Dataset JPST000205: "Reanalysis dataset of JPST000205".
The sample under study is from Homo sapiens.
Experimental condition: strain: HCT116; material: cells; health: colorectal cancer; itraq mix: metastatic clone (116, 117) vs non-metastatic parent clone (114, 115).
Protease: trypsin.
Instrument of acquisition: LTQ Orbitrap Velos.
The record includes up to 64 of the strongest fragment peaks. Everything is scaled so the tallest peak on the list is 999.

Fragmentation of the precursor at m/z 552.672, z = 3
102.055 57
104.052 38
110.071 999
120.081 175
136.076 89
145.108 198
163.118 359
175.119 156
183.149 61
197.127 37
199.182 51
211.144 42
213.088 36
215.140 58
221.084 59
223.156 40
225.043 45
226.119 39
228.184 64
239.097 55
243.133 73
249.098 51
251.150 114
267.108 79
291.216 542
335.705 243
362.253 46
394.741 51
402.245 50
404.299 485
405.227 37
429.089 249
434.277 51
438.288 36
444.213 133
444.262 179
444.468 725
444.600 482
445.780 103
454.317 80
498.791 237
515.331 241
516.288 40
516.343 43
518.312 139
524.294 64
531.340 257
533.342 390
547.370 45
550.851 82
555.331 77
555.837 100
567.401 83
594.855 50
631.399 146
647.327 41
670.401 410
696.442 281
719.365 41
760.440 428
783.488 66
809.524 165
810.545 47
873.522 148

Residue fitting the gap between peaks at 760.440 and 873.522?
Spacing 113.082 -> leucine or isoleucine (L/I), residue mass 113.084.

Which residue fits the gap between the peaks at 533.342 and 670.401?
The match is histidine (H): gap 137.059, residue mass 137.059.

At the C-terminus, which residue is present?
Lysine [K].

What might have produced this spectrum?
[+144.1021]-M[+15.9949]LLLEILHEIK[+144.1021]
Confidence: very high

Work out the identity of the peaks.
102.055  E immonium
104.052  M immonium
110.071  H immonium
145.108  tag ion
215.140  internal LE-28
223.156  internal LH-28
243.133  internal LE
249.098  internal HE-18
251.150  internal LH
267.108  internal HE
291.216  y1
335.705  y4^2
404.299  y2
405.227  b2
454.317  b3-64
515.331  y3-18
518.312  b3
531.340  precursor-64^3
533.342  y3
567.401  b4-64
631.399  b4
670.401  y4
696.442  b5-64
760.440  b5
783.488  y5
809.524  b6-64
873.522  b6

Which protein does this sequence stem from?
ERO1-like protein alpha (ERO1A, Q96HE7), residues 342 to 352.

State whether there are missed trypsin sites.
No site was missed.

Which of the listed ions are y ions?
y1, y2, y3, y4 and y5.

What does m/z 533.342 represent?
m/z 533.342 = y3; the last 3 residues (EIK), charge 1+.